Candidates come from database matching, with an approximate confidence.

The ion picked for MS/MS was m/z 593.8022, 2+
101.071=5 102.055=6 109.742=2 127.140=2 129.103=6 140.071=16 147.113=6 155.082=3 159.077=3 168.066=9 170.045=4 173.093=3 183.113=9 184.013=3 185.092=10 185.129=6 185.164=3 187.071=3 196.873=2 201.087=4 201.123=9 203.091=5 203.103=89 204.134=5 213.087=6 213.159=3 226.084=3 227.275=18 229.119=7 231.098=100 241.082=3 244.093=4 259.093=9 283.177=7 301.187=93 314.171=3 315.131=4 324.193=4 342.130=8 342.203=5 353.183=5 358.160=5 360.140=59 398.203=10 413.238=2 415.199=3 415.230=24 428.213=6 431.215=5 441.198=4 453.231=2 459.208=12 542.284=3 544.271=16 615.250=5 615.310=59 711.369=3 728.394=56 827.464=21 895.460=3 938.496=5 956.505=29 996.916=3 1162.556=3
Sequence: TEEVIAENPGK, very strong, 99%
Modifications: none
Formula: C50H83N13O20
Mass error: +1.8 ppm
Intensity explained: 86%
Bond coverage: 9 of 10
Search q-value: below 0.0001
Neutral mass: 1185.590 Da
Order taken from the database: T1-E2
Annotation:
| m/z | ion |
|---|---|
| 147.113 | y1 +K |
| 204.134 | y2 +G |
| 301.187 | y3 +P |
| 415.230 | y4 +N |
| 544.271 | y5 +E |
| 615.310 | y6 +A |
| 728.394 | y7 +I |
| 827.464 | y8 +V |
| 956.505 | y9 +E |
| 231.098 | b2 +TE |
| 360.140 | b3 +E |
| 459.208 | b4 +V |
| 129.103 | y1-H2O |
| 283.177 | y3-H2O |
| 398.203 | y4-NH3 |
| 711.369 | y7-NH3 |
| 938.496 | y9-H2O |
| 213.087 | b2-H2O |
| 342.130 | b3-H2O |
| 441.198 | b4-H2O |
| 203.103 | a2 |
| 431.215 | a4 |
| 155.082 | internal-PG |
| 173.093 | internal-AE-CO |
| 185.129 | internal-IA |
| 185.164 | internal-VI-CO |
| 201.087 | internal-AE |
| 201.123 | internal-EV-CO |
| 213.159 | internal-VI |
| 226.084 | internal-EN-H2O |
| 229.119 | internal-EV |
| 241.082 | internal-EE-H2O |
| 244.093 | internal-EN |
| 259.093 | internal-EE |
| 314.171 | internal-IAE |
| 315.131 | internal-AEN |
| 324.193 | internal-EVI-H2O |
| 342.203 | internal-EVI |
| 358.160 | internal-EEV |
| 413.238 | internal-EVIA |
| 428.213 | internal-IAEN |
| 102.055 | E immonium |

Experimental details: The protease here was trypsin. Fragmented by HCD.